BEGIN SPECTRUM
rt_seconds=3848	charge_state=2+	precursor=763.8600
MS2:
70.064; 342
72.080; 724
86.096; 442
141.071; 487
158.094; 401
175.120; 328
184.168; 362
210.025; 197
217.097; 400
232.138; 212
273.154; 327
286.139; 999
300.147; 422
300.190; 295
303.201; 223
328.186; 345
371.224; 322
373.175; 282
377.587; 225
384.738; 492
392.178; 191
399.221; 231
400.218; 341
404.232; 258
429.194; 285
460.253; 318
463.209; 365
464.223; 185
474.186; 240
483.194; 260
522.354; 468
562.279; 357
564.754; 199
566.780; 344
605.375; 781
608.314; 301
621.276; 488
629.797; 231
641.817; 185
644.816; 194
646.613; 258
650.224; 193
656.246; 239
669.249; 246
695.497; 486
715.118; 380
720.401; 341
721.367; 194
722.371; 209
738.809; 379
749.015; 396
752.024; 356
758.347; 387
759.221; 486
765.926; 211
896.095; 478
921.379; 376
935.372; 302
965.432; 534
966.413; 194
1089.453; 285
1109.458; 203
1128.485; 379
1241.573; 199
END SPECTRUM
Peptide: VADLYEDNFGIDR
Reliability: 99%
Formula: C67H99N17O24; Precursor error: +0.4 ppm; Bond coverage: 6 of 12; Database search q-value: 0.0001; Source protein: Aldo/keto reductase (HFX_1958, I3R5Z4); Location: 312-324; Taxon: Haloferax mediterranei; Neutral mass: 1525.705 Da
Ion assignments:
Imm-V	72.080
Imm-L/I	86.096
y1-NH3	158.094
y1	175.120
b3	286.139
int DLY	392.178
b4	399.221
y4	460.253
b5	562.279
y9^2	564.754
y6	721.367
y8	965.432
y9	1128.485
y10	1241.573

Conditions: The sample was sourced from Haloferax mediterranei ATCC 33500. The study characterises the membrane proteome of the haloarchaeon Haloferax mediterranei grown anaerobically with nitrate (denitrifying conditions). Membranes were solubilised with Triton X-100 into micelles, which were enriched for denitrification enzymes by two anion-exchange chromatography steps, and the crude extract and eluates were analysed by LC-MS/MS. Experimental condition: strain: R-4 (ATCC 33500); material: membrane fraction (detergent micelles); genotype: wild type; treatment: anaerobic with 50 mM nitrate (denitrifying); time: 6 days anaerobic incubation; medium: 20% salt water with 0.5% yeast extract; extract: Triton X-100 solubilised membrane proteins; method: reversed-phase peptide LC, positive ESI QTOF, Auto MS/MS. enzyme=trypsin. Tandem mass spectra were obtained by CID.